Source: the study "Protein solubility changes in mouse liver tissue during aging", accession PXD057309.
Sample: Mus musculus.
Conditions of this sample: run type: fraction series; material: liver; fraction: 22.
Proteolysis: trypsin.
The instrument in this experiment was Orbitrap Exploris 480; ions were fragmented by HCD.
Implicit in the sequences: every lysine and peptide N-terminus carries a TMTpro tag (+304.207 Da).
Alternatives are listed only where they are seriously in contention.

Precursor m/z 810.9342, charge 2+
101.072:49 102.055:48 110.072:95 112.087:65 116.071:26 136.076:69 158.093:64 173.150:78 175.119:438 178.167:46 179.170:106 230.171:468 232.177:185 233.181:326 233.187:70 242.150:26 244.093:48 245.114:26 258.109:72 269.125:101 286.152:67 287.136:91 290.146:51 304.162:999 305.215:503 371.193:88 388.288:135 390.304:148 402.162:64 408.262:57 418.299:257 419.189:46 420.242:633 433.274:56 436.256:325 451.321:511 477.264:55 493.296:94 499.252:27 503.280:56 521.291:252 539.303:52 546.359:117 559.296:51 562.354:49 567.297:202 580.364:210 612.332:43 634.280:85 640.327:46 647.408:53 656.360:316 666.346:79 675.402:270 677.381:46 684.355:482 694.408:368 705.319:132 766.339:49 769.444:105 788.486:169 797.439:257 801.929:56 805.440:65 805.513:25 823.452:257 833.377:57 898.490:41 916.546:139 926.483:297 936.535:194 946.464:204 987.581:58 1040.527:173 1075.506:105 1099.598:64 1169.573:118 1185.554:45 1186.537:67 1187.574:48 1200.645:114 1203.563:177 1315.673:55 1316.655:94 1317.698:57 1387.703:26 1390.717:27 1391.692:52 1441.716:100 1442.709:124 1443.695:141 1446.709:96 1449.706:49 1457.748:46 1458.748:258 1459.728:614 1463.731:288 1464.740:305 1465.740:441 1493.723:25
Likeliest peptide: IQELQASQDER
P(correct): 99%
PTMs: only the fixed ones | Calculated monoisotopic mass: 1619.8440 Da | Error: +6.1 ppm | Source protein: Mitotic spindle assembly checkpoint protein MAD1 (Mad1l1, Q9WTX8) | Precursor neutral mass: 1619.854 Da
Annotation: [(175.12, "y1"), (304.16, "y2"), (419.19, "y3"), (634.28, "y5"), (705.32, "y6"), (833.38, "y7"), (946.46, "y8"), (1075.51, "y9"), (1203.56, "y10"), (418.30, "b1"), (546.36, "b2"), (675.40, "b3"), (788.49, "b4"), (916.55, "b5"), (987.58, "b6"), (1317.70, "b9"), (158.09, "y1-NH3"), (286.15, "y2-H2O"), (287.14, "y2-NH3"), (402.16, "y3-NH3"), (1185.55, "y10-H2O"), (1186.54, "y10-NH3"), (390.30, "a1"), (647.41, "a3"), (801.93, "precursor-H2O++"), (371.19, "QEL internal"), (499.25, "QELQ internal"), (101.07, "imm(Q)"), (102.06, "imm(E)"), (112.09, "imm(R-NH3)"), (305.22, "cleaved tag")]